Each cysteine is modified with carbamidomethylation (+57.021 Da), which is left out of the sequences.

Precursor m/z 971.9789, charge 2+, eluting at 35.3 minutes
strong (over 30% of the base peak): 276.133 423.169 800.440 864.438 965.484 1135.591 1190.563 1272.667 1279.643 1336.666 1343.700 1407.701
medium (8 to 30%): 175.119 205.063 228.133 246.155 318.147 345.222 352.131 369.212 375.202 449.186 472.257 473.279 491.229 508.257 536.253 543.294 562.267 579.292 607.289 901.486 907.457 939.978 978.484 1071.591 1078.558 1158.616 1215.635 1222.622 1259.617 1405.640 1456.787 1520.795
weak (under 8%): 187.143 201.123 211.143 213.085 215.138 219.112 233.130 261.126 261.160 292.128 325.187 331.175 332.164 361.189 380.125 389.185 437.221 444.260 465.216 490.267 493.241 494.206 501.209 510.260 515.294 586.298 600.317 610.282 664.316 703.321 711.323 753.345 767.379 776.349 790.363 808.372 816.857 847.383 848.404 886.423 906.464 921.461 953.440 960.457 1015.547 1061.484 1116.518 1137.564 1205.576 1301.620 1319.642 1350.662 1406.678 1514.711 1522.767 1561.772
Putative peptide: AFGM[+15.9949]LAGGSGITPM[+15.9949]FQVAR, probability 99%
Formula: C85H135N23O25S2
Calculated monoisotopic mass: 1941.9441 Da
Precursor mass error: -0.4 ppm
Backbone bonds with an ion: 16 of 18
Labelled peaks: y1 175.119 | int. IT-CO 187.143 | int. GM[+15.9949] 205.063 | int. IT 215.138 | b2 219.112 | int. QV 228.133 | int. M[+15.9949]L-CO 233.130 | y2 246.155 | int. M[+15.9949]L 261.126 | b3 276.133 | int. GM[+15.9949]L 318.147 | int. M[+15.9949]LA 332.164 | y3 345.222 | int. FGM[+15.9949] 352.131 | int. GITP 369.212 | int. FQV 375.202 | int. GM[+15.9949]LA 389.185 | b4 423.169 | int. FGM[+15.9949]L 465.216 | b5-CH4SO 472.257 | y4 473.279 | a5 508.257 | b5 536.253 | b6-CH4SO 543.294 | a6 579.292 | b7-CH4SO 600.317 | b6 607.289 | b7 664.316 | b8-H2O 703.321 | y6 767.379 | y7-CH4SO 800.440 | b10-H2O 847.383 | y7 864.438 | y8-CH4SO 901.486 | parent-CH4SO++ 939.978 | b11-H2O 960.457 | y8 965.484 | y10-CH4SO 1071.591 | y9 1078.558 | y10 1135.591 | y11 1222.622 | y13-CH4SO 1272.667 | y12 1279.643 | y13-NH3 1319.642 | y13 1336.666 | y14-CH4SO 1343.700 | b15-CH4SO 1406.678 | y14 1407.701 | y15-CH4SO 1456.787 | y15 1520.795

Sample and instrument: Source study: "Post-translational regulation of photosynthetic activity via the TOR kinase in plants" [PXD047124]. This sample is of Nicotiana benthamiana origin. Sample conditions: material: leaf; treatment: biotin labelling; extract: streptavidin enrichment of biotinylated proteins. The peptides result from digestion with trypsin. The instrument in this experiment was Q Exactive; ions were fragmented by HCD.